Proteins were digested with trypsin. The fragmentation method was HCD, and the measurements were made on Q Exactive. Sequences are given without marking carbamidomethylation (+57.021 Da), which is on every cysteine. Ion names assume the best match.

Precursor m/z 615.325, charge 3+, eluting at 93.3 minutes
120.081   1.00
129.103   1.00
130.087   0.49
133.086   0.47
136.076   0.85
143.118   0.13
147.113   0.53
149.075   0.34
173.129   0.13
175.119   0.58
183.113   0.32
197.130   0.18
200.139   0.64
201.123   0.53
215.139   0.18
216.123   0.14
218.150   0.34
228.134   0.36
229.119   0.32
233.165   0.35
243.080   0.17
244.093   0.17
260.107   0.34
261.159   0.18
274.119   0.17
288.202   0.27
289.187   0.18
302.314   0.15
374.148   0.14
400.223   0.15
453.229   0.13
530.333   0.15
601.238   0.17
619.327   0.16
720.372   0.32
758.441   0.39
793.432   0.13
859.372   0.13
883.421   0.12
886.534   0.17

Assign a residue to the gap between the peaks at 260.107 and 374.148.
Difference 114.041, in line with asparagine (N) (residue mass 114.043).

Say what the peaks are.
y(1)-H2O+ = 129.103, y(1)-NH3+ = 130.087, y(1)+ = 147.113, y(2)-H2O+ = 200.139, y(2)-NH3+ = 201.123, y(2)+ = 218.150, b(2)-NH3+ = 243.080, b(2)+ = 260.107, y(3)+ = 289.187, b(3)+ = 374.148, y(4)-NH3+ = 400.223, y(5)+ = 530.333, y(7)+ = 758.441, y(8)+ = 886.534

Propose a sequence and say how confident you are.
MQNINEDLKDILQAAK
ID confidence: 99%

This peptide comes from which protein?
Activating signal cointegrator 1 complex subunit 3 (Ascc3, E9PZJ8), residues 63 to 78.

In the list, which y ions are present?
y1, y2, y3, y5, y7 and y8.

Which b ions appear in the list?
b2 and b3.